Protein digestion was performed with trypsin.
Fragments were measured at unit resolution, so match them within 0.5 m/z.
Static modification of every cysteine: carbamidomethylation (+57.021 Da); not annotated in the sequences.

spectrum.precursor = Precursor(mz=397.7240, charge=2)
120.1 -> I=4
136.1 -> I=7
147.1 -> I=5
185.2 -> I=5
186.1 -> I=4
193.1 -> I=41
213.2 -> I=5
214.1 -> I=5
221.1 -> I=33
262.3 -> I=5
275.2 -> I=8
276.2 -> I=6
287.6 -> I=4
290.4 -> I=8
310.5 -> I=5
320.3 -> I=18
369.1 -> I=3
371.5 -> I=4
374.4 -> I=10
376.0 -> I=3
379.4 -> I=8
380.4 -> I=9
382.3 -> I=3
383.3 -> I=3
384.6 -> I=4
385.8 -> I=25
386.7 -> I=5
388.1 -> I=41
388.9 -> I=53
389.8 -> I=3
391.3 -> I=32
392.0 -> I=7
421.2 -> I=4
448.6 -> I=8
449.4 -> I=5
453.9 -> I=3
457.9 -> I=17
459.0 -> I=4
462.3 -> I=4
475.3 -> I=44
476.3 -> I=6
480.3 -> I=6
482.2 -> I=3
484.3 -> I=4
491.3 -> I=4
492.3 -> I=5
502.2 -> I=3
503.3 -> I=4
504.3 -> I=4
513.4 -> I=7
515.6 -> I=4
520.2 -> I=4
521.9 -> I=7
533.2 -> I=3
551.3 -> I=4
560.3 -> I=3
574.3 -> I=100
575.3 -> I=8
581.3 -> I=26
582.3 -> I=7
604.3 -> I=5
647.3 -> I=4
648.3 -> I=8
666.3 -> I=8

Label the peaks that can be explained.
{"147.1": "y1 +K", "275.2": "y2 +Q", "374.4": "y3 +V", "475.3": "y4 +T", "574.3": "y5 +V", "221.1": "b2 +GY", "320.3": "b3 +V", "421.2": "b4 +T", "520.2": "b5 +V", "648.3": "b6 +Q", "502.2": "b5-H2O", "193.1": "a2", "388.9": "parent-H2O^2", "136.1": "imm. Y", "476.3": "y4 isotope", "575.3": "y5 isotope"}

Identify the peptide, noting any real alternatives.
GYVTVQK
Estimated confidence: 99%
Not ruled out: none found

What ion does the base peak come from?
For m/z 574.3, the assignment is y5: the last 5 residues (VTVQK), charge 1+.

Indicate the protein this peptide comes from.
Methyltransferase FkbM domain-containing protein (A0A8W8KZ75), residues 295 to 301 (not unique: other genes encoding it, 2).

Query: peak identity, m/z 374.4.
The peak at m/z 374.4 belongs to y3, i.e. the last 3 residues (VQK), charge 1+.